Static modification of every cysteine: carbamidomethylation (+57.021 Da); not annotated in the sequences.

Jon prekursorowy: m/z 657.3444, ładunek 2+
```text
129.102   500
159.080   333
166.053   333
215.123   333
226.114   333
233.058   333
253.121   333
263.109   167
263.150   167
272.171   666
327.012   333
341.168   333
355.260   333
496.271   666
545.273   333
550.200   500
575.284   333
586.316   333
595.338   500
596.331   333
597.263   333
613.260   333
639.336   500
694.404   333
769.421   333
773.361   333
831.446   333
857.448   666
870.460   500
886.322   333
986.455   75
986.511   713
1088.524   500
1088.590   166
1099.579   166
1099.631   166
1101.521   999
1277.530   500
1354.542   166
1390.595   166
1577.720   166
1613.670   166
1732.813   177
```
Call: DVIEYVVSHPR
Est. probability: 0.99
Theoretical neutral mass: 1312.6776 Da; Precursor mass error: -2.5 ppm; Share of listed intensity explained: 24%; Bonds covered: 7 of 10; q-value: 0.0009; Neutral mass: 1312.674 Da; Order not shown by the fragments: D1-V2, S8-H9, P10-R11
Fragment assignments: 986.511 -> y8, 272.171 -> y2, 496.271 -> y4, 857.448 -> y7, 595.338 -> y5, 694.404 -> y6, 1099.579 -> y9

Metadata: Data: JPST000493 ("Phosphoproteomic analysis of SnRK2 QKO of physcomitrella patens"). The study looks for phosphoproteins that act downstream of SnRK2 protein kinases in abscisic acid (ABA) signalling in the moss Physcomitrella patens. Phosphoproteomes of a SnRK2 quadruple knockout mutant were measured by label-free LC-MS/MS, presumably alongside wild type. Sample details: organism: Physcomitrella patens. The peptides result from digestion with trypsin. The peptides were measured on TripleTOF 5600.